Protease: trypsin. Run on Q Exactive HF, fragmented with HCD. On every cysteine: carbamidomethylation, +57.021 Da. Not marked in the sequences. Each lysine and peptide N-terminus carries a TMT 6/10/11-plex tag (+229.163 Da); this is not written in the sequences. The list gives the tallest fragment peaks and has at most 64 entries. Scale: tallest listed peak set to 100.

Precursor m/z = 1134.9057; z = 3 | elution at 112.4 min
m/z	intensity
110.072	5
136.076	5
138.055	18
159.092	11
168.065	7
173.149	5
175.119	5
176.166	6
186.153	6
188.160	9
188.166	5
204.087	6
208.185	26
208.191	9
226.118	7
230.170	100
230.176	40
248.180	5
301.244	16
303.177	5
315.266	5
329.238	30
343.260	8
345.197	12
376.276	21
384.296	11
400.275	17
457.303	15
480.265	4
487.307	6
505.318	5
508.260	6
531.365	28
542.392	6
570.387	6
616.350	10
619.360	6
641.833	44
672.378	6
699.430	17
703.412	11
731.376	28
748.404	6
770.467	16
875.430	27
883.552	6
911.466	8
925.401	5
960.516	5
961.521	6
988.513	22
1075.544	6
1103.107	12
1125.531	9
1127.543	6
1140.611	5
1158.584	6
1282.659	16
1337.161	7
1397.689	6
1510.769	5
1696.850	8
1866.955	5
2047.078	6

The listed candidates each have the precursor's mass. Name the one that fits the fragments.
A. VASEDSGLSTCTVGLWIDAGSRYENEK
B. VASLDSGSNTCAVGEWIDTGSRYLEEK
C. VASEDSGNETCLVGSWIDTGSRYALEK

(A)

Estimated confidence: 0.99
Fragment matches:
mz,ion
136.076,Imm-Y
159.092,Imm-W
230.170,tag ion
301.244,a1
329.238,b1
376.276,y1
400.275,b2
487.307,b3
505.318,y2
616.350,b4
619.360,y3
641.833,y9^2+
731.376,b5
748.404,y4
875.430,b7
911.466,y5
960.516,a8
988.513,b8
1075.544,b9
1158.584,b10-H2O
1282.659,y9
1397.689,y10
1510.769,y11
1696.850,y12
1866.955,y14